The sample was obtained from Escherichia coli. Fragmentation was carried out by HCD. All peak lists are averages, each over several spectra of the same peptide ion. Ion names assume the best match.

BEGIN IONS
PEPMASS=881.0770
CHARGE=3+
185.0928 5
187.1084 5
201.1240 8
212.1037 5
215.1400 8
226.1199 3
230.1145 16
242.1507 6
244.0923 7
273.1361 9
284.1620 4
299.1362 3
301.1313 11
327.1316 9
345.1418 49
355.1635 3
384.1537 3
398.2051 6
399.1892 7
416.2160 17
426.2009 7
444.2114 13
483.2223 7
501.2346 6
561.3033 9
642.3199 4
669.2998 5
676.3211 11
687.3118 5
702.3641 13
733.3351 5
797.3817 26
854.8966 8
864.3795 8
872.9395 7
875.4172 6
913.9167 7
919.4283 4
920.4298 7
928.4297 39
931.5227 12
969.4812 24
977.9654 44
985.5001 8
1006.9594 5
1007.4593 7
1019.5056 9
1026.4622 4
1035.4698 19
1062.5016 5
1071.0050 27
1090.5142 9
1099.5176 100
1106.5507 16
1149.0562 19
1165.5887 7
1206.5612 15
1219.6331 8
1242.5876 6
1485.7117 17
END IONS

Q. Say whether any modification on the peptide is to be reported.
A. No, nothing to report.

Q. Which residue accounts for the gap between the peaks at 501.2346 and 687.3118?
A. A difference of 186.0772 is observed; it matches tryptophan (W), residue mass 186.0793.

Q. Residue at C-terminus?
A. The residue is lysine (K).

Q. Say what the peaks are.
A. {"561.3033": "y_4", "797.3817": "y_13++", "854.8966": "y_14++", "928.4297": "y_15++", "977.9654": "y_16++", "1071.0050": "y_17++", "1099.5176": "y_18++", "1149.0562": "y_19++", "1206.5612": "y_20++", "230.1145": "b_3", "345.1418": "b_4", "444.2114": "b_5", "501.2346": "b_6", "687.3118": "b_7", "919.4283": "y_15-H2O++", "1062.5016": "y_17-NH3++", "1090.5142": "y_18-H2O++", "212.1037": "b_3-H2O", "327.1316": "b_4-H2O", "426.2009": "b_5-H2O", "483.2223": "b_6-H2O", "669.2998": "b_7-H2O", "416.2160": "a_5", "244.0923": "int GAD"}

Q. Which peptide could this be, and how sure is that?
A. TGADVGWVFDLEGEEGFRDREEK [99%]

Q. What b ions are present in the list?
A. b3, b4, b5, b6 and b7.

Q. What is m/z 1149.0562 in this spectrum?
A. The ion observed at m/z 1149.0562 is y_19++. It represents the last 19 residues (VGWVFDLEGEEGFRDREEK), charge 2+.

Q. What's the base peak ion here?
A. That's y_18++ at m/z 1099.5176, in other words the last 18 residues (GWVFDLEGEEGFRDREEK), charge 2+.